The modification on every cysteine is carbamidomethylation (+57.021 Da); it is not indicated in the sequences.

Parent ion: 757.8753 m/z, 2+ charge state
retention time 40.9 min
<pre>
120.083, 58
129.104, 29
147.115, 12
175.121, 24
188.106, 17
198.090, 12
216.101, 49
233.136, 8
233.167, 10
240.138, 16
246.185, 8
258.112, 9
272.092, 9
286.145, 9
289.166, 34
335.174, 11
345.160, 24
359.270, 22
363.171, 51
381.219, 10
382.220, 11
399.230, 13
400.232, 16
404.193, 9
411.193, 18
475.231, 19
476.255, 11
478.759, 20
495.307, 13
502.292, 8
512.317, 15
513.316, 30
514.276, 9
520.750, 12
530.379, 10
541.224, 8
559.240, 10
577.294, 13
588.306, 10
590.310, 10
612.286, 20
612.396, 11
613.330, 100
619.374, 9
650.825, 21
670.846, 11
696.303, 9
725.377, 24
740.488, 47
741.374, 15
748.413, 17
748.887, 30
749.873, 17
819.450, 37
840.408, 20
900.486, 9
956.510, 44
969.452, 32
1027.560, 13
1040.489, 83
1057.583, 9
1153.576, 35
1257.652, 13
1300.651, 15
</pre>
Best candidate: SSDPTAHAEMSLIR - 99%
Mods: none
Chemical formula: C62H103N19O23S
Monoisotopic mass: 1513.7195 Da
Explained intensity: 23%
Backbone bonds with an ion: 8 of 13
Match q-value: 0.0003
Measured neutral mass: 1513.736 Da
Stretches of unproven order: P4-T5, M10-I13
Assigned peaks:
y(11)++ 613.330
y(8) 956.510
y(7) 819.450
y(1) 175.121
y(8)++ 478.759
y(6) 748.413
y(12)++ 670.846
b(6) 559.240
y(9)++ 514.276
b(7) 696.303
y(5) 619.374
b(3)-H2O 272.092

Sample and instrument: The sample: material: bacterial cells; medium: meat simulation medium; time: exponential growth phase. Digestion enzyme: trypsin. The instrument in this experiment was Q Exactive HF-X; ions were fragmented by HCD.